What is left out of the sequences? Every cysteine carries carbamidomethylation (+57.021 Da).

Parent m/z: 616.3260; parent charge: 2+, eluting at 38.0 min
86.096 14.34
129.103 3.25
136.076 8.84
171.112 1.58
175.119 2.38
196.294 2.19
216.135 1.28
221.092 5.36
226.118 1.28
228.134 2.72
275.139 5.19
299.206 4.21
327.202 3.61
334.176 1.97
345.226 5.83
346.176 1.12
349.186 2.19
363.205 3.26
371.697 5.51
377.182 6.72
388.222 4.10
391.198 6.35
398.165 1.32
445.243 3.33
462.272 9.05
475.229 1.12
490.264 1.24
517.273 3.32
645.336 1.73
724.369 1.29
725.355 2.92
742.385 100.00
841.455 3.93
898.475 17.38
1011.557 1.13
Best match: YGIGVPQGDVAR (prob. 0.99)
PTMs: none
Elemental formula: C54H86N16O17
Protein: Succinate--CoA ligase [ADP-forming] subunit beta, mitochondrial (SMACR_00014, A0A8S8ZFW9)
Location: 51-62
Fragment ions:
| m/z | ion |
|---|---|
| 86.10 | immonium L/I |
| 136.08 | immonium Y |
| 171.11 | int(GI) |
| 175.12 | y1 |
| 221.09 | b2 |
| 226.12 | int(PQ) |
| 228.13 | int(GIG) |
| 327.20 | int(GIGV) |
| 334.18 | b3 |
| 345.23 | y3 |
| 363.21 | a4 |
| 371.70 | y7^2 |
| 391.20 | b4 |
| 398.17 | int(PQGD) |
| 462.27 | a5 |
| 490.26 | b5 |
| 517.27 | y5 |
| 645.34 | y6 |
| 724.37 | y7-18 |
| 725.36 | y7-17 |
| 742.39 | y7 |
| 841.46 | y8 |
| 898.48 | y9 |
| 1011.56 | y10 |

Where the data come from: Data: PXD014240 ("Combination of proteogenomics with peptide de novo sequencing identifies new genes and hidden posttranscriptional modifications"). The sample material stems from Sordaria macrospora. Conditions of this sample: strain: R19027 (wild type); genotype: wild type; genome: PRJNA391581; material: mycelium; time: 7 days; medium: BMM liquid medium; method: trypsin digestion, pH 8. Enzyme used for proteolysis: trypsin.